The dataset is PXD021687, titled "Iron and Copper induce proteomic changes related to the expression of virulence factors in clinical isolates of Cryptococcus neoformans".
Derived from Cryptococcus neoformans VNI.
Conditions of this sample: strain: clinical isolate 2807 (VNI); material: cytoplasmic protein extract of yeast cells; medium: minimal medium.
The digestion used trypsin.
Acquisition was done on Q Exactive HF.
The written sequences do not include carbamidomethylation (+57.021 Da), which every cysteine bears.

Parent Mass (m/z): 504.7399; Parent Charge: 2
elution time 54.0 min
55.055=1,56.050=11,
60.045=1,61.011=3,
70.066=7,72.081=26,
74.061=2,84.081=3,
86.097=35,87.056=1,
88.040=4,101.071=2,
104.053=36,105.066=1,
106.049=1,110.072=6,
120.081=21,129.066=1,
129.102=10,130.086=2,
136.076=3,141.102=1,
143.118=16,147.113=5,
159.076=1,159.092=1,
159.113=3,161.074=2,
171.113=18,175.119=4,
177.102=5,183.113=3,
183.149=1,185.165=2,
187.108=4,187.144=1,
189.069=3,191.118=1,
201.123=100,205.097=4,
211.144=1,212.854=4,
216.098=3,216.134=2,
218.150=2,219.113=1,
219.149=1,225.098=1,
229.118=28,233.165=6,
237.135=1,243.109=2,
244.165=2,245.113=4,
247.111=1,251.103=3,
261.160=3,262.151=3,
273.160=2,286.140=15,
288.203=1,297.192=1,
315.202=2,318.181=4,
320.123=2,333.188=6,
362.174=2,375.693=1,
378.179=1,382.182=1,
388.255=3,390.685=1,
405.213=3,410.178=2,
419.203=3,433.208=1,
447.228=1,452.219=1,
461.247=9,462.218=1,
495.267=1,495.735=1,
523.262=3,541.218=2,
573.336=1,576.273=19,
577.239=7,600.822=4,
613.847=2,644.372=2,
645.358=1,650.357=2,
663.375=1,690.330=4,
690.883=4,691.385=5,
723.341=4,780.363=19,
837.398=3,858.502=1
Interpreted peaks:
175.12: y1
262.15: y2
333.19: y3
461.25: y4
576.27: y5
723.34: y6
362.17: y6++
780.36: y7
390.69: y7++
447.23: y8++
229.12: b2
286.14: b3
433.21: b4
88.04: a1
201.12: a2
405.21: a4
495.74: p-H2O++
159.08: internal-AS
177.10: internal-GF-CO
205.10: internal-GF
320.12: internal-GFD
60.05: immonium S
86.10: immonium L/I
101.07: immonium Q
120.08: immonium F
Likeliest peptide: DLGFDQASR 0.99
Mods: none; Monoisotopic mass: 1007.4672 Da; Explained intensity: 51%; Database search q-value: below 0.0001; Protein match: Adenylyl-sulfate kinase (CNAG_02202, J9VMZ3); Species: Cryptococcus neoformans
Another precursor seems to contribute: VAFIDDEAK [z=2] - y1 147.11, b2 171.11, y2 218.15, b3 318.18, y4 462.22, y6 690.33, y7 837.40